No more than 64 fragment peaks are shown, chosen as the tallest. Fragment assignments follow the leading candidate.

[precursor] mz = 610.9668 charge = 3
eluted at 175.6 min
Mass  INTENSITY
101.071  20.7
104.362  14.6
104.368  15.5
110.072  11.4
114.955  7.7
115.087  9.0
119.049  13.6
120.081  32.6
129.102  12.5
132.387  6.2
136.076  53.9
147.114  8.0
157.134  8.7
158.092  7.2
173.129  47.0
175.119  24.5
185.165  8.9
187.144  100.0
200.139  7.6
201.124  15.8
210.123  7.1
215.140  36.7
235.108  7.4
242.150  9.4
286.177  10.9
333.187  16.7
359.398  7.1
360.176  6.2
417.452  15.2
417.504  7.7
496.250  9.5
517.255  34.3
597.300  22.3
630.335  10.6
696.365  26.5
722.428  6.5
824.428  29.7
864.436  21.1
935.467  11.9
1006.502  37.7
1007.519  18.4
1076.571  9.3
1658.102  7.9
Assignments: 175.119 is y1 +R | 333.187 is y3 +GT | 496.250 is y4 +Y | 597.300 is y5 +T | 696.365 is y6 +V | 824.428 is y7 +Q | 201.124 is b2 +SL | 158.092 is y1-NH3 | 173.129 is a2 | 101.071 is Q immonium | 136.076 is Y immonium
Peptide: SLESDGYAAIQVTYGTR 0.90
Elemental formula: C79H123N21O29
Precursor mass error: -0.5 ppm
Measured neutral mass: 1829.879 Da
Residues whose order the peaks leave open: S1-L2, E3-I10, G15-T16

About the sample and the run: The sample was prepared from Bordetella bronchiseptica. The proteins underwent trypsin digestion. The instrument used was Q Exactive.